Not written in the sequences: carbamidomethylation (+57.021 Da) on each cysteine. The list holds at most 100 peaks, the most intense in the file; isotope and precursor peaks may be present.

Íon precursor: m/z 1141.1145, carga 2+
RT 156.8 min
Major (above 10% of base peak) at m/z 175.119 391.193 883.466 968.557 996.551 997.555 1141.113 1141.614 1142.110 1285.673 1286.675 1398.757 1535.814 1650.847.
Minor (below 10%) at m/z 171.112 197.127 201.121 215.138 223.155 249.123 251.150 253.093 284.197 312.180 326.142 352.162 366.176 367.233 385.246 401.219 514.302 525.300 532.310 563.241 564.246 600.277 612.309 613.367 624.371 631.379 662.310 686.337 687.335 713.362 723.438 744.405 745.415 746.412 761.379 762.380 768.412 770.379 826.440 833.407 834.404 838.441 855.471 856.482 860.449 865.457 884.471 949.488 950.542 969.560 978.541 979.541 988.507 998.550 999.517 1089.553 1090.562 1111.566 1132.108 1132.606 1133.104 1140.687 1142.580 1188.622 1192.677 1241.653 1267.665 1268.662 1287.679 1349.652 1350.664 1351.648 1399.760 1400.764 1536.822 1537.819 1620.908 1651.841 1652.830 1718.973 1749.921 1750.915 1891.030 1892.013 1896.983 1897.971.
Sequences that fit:
#1 GLLTFVDHLPVTQVVVGDTN[Deamidated]R [almost certain, 98%]
Mods: deamidation on N20
Formula: C102H165N27O32
Monoisotopic mass: 2280.2114 Da
Precursor mass error: +1.3 ppm
Cleavages seen: 17 of 20
Source protein: Contactin-associated protein 1 (Cntnap1, O54991)
Location: 745-765
Species: Mus musculus
Annotation: 1285.673 is y12; 1286.675 is y12 isotope; 1141.614 is prec 2+ isotope; 1141.113 is prec 2+; 996.551 is b9; 1398.757 is y13; 883.466 is b8; 1650.847 is y15; 391.193 is y3; 1535.814 is y14; 175.119 is y1; 968.557 is a9; 1142.110 is prec 2+ 2nd isotope; 997.555 is b9 isotope; 1399.760 is y13 isotope; 1651.841 is y15 isotope; 1287.679 is y12 2nd isotope; 855.471 is a8; 1536.822 is y14 isotope; 563.241 is y5; 884.471 is b8 isotope; 662.310 is y6; 1089.553 is y10; 1749.921 is y16; 514.302 is b5-H2O; 761.379 is y7; 978.541 is b9-H2O; 969.560 is a9 isotope; 1750.915 is y16 isotope; 385.246 is b4; 251.150 is internal-HL; 865.457 is b8-H2O; 1132.606 is prec-H2O 2+ isotope; 284.197 is b3; 860.449 is y8; 1090.562 is y10 isotope; 366.176 is internal-DHL; 367.233 is b4-H2O; 856.482 is a8 isotope; 1896.983 is y17; 253.093 is internal-DH; 215.138 is internal-LT; 1132.108 is prec-H2O 2+; 352.162 is internal-VDH; 988.507 is y9; 223.155 is internal-HL-CO; 1268.662 is y12-H2O isotope; 1267.665 is y12-H2O; 746.412 is b7; 999.517 is y18 2+; 1188.622 is y11; 1897.971 is y17 isotope; 762.380 is y7 isotope; 171.112 is b2; 249.123 is internal-TF; 1400.764 is y13 2nd isotope; 1537.819 is y14 2nd isotope; 1891.030 is b18; 613.367 is b6-H2O; 1192.677 is b11; 624.371 is internal-PVTQVV; 768.412 is y14 2+; 1133.104 is prec-H2O 2+ 2nd isotope; 631.379 is b6; 197.127 is internal-PV; 564.246 is y5 isotope; 1718.973 is b16; 532.310 is b5; 979.541 is b9-H2O isotope; 998.550 is b9 2nd isotope; 201.121 is internal-VT; 525.300 is internal-PVTQV

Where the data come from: Sampled organism(s): Mus musculus. Sample conditions: genotype: wild type. Digestion protease: trypsin. Recorded with HCD fragmentation (instrument: Q Exactive Plus).